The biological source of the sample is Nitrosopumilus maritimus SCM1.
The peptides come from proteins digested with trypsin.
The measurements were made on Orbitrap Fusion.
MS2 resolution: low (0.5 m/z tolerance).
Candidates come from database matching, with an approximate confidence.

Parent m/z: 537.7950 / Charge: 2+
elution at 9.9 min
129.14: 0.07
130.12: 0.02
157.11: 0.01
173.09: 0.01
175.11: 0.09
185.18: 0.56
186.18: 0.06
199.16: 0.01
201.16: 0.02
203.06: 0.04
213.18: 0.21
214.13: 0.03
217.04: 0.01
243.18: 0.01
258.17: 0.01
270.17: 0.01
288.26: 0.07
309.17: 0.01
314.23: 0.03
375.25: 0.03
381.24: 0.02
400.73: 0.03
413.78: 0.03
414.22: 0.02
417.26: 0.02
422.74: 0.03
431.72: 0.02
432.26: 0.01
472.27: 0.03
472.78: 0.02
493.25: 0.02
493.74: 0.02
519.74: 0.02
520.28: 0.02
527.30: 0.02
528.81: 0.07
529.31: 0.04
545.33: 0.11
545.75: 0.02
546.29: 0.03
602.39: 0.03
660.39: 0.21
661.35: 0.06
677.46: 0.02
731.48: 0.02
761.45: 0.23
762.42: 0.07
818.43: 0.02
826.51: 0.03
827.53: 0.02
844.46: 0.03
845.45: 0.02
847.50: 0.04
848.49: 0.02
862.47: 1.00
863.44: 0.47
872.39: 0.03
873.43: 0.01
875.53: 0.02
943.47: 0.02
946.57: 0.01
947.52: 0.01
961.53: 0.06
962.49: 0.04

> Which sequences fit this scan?
1. LVTTDQELR | very high, 99%

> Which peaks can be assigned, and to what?
| m/z | ion |
|---|---|
| 175.11 | y1 |
| 185.18 | a2 |
| 213.18 | b2 |
| 288.26 | y2 |
| 314.23 | b3 |
| 417.26 | y3 |
| 528.81 | prec-H2O^2 |
| 545.33 | y4 |
| 660.39 | y5 |
| 661.35 | y5 isotope |
| 761.45 | y6 |
| 762.42 | y6 isotope |
| 844.46 | y7-H2O |
| 862.47 | y7 |
| 863.44 | y7 isotope |
| 961.53 | y8 |
| 962.49 | y8 isotope |

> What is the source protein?
Carbamoyl-phosphate synthase L chain ATP-binding (Nmar_0273, A9A341), residues 170 to 178.

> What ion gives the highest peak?
m/z 862.47 = y7; the last 7 residues (TTDQELR), charge 1+.

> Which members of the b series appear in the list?
b2 and b3.

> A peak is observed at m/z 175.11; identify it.
The ion y1 gives the peak at m/z 175.11; it corresponds to the last residue (R), charge 1+.